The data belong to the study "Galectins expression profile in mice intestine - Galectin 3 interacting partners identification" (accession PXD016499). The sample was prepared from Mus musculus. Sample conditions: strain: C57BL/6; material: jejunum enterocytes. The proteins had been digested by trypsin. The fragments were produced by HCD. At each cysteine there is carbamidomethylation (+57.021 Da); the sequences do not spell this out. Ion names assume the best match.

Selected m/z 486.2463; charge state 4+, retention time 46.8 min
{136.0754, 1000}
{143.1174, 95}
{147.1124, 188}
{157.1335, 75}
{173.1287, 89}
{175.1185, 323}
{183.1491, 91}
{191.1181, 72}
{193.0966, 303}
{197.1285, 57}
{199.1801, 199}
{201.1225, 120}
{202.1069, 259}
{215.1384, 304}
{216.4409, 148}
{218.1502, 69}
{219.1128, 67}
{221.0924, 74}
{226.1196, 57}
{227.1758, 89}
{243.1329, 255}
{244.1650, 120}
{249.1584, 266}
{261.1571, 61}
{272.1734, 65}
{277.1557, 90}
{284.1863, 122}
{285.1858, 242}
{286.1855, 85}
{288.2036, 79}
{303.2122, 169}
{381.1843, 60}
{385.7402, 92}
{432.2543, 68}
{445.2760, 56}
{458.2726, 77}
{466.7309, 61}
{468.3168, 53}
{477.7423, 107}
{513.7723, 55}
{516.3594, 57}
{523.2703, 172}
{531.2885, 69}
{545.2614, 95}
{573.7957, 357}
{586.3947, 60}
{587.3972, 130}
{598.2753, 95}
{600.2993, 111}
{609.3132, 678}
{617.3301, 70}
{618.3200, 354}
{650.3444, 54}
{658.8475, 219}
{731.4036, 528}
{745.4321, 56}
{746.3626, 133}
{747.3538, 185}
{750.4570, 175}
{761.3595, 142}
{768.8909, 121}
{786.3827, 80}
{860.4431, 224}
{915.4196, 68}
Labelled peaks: 136.08 is Y immonium; 175.12 is y1+; 249.16 is a2+; 277.16 is b2+; 286.19 is y2-NH3+; 303.21 is y2+; 432.25 is y3+; 466.73 is y7++; 523.27 is y8++; 573.80 is y9++; 609.31 is y10++; 658.85 is y11++; 747.35 is b13-NH3++; 768.89 is y13++; 915.42 is y7-NH3+
Top hit: YLEGYVATLNRDDEKR
Confidence: 99%
PTMs: none; Elemental formula: C84H132N24O29; Theoretical neutral mass: 1940.9592 Da; Error: -1.6 ppm; Bond coverage: 10 of 15; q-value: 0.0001; Organism: Mus musculus; Order taken from the database: Y1-L2, G4-Y5, N10-D13